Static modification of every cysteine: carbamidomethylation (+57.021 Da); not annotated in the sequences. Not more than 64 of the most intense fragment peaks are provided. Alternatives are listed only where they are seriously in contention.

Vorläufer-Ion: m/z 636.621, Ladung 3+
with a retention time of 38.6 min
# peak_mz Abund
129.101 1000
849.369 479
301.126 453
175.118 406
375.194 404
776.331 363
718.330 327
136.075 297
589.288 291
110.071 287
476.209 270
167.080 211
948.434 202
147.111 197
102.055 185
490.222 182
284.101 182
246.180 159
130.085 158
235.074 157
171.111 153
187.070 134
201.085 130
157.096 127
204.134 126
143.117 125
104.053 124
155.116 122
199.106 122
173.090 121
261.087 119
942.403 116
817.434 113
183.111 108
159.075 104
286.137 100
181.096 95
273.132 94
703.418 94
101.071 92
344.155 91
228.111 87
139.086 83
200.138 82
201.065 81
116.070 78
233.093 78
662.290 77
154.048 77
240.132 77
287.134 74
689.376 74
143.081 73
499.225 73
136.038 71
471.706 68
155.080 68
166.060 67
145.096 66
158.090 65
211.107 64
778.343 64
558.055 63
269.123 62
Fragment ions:
y1 175.12
y3 375.19
y4 490.22
y5 589.29
y6 718.33
y7 849.37
y8 948.43
b2 301.13
b4 499.23
b5 662.29
b6 776.33
y1-NH3 158.09
y2-NH3 287.13
b8-H2O 942.40
b8-H2O++ 471.71
a2 273.13
internal-DA-CO 159.08
internal-PT-CO 171.11
internal-AE-CO 173.09
internal-PT-H2O 181.10
internal-DA 187.07
internal-PT 199.11
internal-AE 201.09
internal-ME-CO 233.09
internal-ME 261.09
internal-VDA 286.14
internal-PTYN 476.21
imm E 102.06
imm M 104.05
imm H 110.07
imm Y 136.08
Putative IDs:
#1 YHPTYNPSVMEVDAER, 99%
PTMs: none
Elemental formula: C83H122N22O28S
Calculated monoisotopic mass: 1906.8520 Da
Explained intensity: 58%
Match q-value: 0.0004
Protein: Small ribosomal subunit protein bS16 (rpsP, O69879)
Organism: Streptomyces coelicolor
Measured neutral mass: 1906.841 Da

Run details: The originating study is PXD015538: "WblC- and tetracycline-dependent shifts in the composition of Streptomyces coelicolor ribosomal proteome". Taxon: Streptomyces coelicolor A3(2). YEME cultures treated with 0.25 µg/ml tetracycline for 2 h; 70S ribosomes purified by sucrose gradient, urea denatured, reduced, alkylated, trypsin digested, C18 cleaned; nanoLC C18 100 min gradient, Q Exactive HCD, label-free quantification in MaxQuant. Sample conditions: strain: A3(2); material: 70S ribosome fraction; genotype: wblC deletion mutant; treatment: tetracycline; dose: 0.25 µg/ml; time: 2 h. Digestion protease: trypsin. The instrument was Q Exactive, and the fragmentation method was HCD.